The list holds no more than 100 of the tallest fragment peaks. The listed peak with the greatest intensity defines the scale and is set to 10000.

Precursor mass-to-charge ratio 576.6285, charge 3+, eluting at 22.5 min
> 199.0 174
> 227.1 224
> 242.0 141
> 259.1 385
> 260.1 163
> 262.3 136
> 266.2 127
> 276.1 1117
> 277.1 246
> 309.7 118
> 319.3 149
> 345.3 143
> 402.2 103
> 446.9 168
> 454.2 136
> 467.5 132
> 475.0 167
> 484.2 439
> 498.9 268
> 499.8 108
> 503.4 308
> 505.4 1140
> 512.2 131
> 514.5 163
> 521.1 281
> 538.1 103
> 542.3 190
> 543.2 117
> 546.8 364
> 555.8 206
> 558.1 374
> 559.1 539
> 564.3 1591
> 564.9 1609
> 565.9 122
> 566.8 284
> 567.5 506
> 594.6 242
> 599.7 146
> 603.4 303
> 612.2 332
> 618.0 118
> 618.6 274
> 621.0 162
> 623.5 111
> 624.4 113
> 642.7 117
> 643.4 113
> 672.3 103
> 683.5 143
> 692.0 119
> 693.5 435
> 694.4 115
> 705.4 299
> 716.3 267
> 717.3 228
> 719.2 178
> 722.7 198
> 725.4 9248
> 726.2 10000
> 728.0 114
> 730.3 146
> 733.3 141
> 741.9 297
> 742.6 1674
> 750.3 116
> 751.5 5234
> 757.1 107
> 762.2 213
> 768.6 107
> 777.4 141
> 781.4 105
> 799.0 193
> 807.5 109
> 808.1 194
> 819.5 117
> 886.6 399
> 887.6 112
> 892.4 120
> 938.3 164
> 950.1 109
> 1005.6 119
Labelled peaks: y4 = 505.4, y5 +I = 618.6, y6 +S = 705.4, y14^2 = 751.5, b9^2 = 484.2, b11^2 +GS = 555.8, y14-H2O^2 = 742.6, b10-H2O^2 = 503.4, b11-H2O^2 = 546.8, b12-H2O^2 = 603.4
Putative IDs: {"IITC(+57.02)HLGNGGSIC(+57.02)AVR": "high, 99%"}
Mods: carbamidomethylation on C4 and carbamidomethylation on C13
Calculated mass: 1726.8607 Da
Error: +1.7 ppm
Intensity explained: 22%
Backbone bonds with an ion: 5 of 15
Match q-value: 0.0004
Protein: Acetate kinase (ackA, A0A136WBA6)
Protein's organism: Anaerotignum neopropionicum
Residues whose order the peaks leave open: T3-G9, C13-R16

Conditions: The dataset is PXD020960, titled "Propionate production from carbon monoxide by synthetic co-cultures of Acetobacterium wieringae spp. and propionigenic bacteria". Species listed for the study: Acetobacterium wieringae and Anaerotignum neopropionicum DSM 3847. Sample conditions: strain: Acetobacterium wieringae strain JM + Anaerotignum neopropionicum DSM 3847; material: cell pellet; treatment: carbon monoxide with 20 mM acetate; medium: basal medium with 1 mM formate, 0.1 g/L yeast extract, 20 mM acetate, CO/N2/CO2 (50:30:20) headspace; time: day 15; extract: SDS lysate, in-gel trypsin digest; fraction: gel slice 1. Proteolysis was carried out with trypsin. The fragmentation method was CID, and the measurements were made on LTQ Orbitrap. Expect fragment mass errors of up to 0.5 m/z.